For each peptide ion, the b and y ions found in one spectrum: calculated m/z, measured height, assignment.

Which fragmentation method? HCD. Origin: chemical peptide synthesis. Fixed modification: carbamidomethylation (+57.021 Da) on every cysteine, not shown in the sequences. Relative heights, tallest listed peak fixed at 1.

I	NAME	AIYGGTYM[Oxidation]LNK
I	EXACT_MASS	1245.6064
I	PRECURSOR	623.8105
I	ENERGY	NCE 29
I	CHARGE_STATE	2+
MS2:
• 147.113(0.506) <y1>
• 185.128(1.000) <b2>
• 261.156(0.312) <y2>
• 348.192(0.100) <b3>
• 374.240(0.212) <y3>
• 405.213(0.080) <b4>
• 521.275(0.172) <y4>
• 531.750(0.105) <y9(2+)>
• 684.339(0.207) <y5>
• 785.386(0.096) <y6>
• 842.408(0.378) <y7>
• 899.429(0.799) <y8>
• 986.465(0.062) <b9>
• 1062.492(0.404) <y9>

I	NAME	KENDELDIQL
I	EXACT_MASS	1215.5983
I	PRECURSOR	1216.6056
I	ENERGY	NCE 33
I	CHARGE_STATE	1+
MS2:
• 258.145(0.068) <b2>
• 260.160(0.045) <y2>
• 372.188(0.106) <b3>
• 373.245(0.016) <y3>
• 487.215(0.396) <b4>
• 616.257(0.221) <b5>
• 729.341(0.430) <b6>
• 844.368(1.000) <b7>
• 957.452(0.395) <b8>
• 1085.511(0.167) <b9>

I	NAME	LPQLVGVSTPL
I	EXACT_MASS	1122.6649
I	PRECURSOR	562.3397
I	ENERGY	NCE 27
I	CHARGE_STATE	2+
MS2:
• 132.102(0.053) <y1>
• 211.144(0.012) <b2>
• 229.155(1.000) <y2>
• 330.202(0.046) <y3>
• 339.203(0.045) <b3>
• 452.287(0.037) <b4>
• 551.355(0.088) <b5>
• 608.377(0.042) <b6>
• 707.445(0.116) <b7>
• 794.477(0.029) <b8>
• 895.525(0.071) <b9>

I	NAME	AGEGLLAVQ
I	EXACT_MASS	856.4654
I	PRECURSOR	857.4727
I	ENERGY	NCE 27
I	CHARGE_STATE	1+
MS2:
• 129.066(0.007) <b2>
• 147.076(0.149) <y1>
• 246.145(0.159) <y2>
• 258.108(0.042) <b3>
• 315.130(0.092) <b4>
• 317.182(0.070) <y3>
• 428.214(0.430) <b5>
• 430.266(0.230) <y4>
• 541.298(0.565) <b6>
• 543.350(0.021) <y5>
• 600.372(0.025) <y6>
• 612.335(1.000) <b7>
• 711.404(0.503) <b8>
• 729.414(0.010) <y7>
• 786.436(0.005) <y8>

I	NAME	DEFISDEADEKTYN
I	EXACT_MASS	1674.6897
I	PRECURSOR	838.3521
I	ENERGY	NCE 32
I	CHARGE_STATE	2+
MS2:
• 133.061(0.073) <y1>
• 245.077(1.000) <b2>
• 296.124(0.043) <y2>
• 392.145(0.482) <b3>
• 397.172(0.018) <y3>
• 505.229(0.051) <b4>
• 525.267(0.089) <y4>
• 592.261(0.024) <b5>
• 654.309(0.072) <y5>
• 769.336(0.035) <y6>
• 840.373(0.067) <y7>
• 969.416(0.027) <y8>
• 1084.443(0.032) <y9>
• 1171.475(0.125) <y10>
• 1284.559(0.024) <y11>
• 1380.580(0.020) <b12>